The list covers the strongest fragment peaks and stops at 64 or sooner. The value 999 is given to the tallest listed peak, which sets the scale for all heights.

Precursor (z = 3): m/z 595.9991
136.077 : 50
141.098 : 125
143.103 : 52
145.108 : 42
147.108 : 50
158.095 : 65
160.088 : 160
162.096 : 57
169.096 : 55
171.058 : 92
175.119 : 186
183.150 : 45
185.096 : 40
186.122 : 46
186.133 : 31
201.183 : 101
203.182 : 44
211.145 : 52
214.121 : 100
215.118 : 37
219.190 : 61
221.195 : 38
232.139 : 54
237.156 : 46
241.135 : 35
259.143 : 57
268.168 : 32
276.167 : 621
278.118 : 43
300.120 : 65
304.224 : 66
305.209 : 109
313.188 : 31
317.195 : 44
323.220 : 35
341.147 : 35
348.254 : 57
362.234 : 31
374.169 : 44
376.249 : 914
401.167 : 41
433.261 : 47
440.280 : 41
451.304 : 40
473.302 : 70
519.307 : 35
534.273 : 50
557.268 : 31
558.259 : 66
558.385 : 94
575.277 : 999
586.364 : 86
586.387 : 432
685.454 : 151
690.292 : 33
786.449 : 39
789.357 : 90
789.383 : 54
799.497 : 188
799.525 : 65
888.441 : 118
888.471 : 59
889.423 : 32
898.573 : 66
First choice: (itraq8)-APIVNVVVDPSDTR
Confidence: 0.99
Other candidates: none
Chemical formula: C71[13C]7H132N21[15N]O25
Calculated monoisotopic mass: 1784.9939 Da
Intensity explained: 63%
Cleavages seen: 9 of 13
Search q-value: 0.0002
Protein: Non-SMC condensin I complex, subunit G (Ncapg, E9PWG6)
Organism: Mus musculus
Explained peaks: [(175.119, "y1"), (183.150, "int. PI-CO"), (211.145, "int. PI"), (259.143, "y2-NH3"), (276.167, "y2"), (300.120, "int. DPS"), (313.188, "int. VNV"), (348.254, "a1"), (374.169, "y3-NH3"), (376.249, "b1"), (401.167, "int. PSDT"), (473.302, "b2"), (557.268, "y5-H2O"), (558.385, "a3"), (575.277, "y5"), (586.387, "b3"), (685.454, "b4"), (799.497, "b5"), (888.441, "y8"), (898.573, "b6")]

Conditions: The biological source of the sample is Mus musculus. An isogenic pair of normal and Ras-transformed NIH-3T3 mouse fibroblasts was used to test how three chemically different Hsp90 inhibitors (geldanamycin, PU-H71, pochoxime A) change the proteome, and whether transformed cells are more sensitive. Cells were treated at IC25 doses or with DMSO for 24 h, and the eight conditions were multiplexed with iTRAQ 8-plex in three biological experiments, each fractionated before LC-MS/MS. Recorded for this sample: material: cultured fibroblast cells; time: 24 h treatment; medium: DMEM with 10% fetal bovine serum; mixed in run: normal NIH-3T3 and Ras-transformed NIH-3T3 cells treated with vehicle (DMSO), geldanamycin, PU-H71 or pochoxime A. Enzyme: trypsin. What were the spectra measured on? TripleTOF 5600.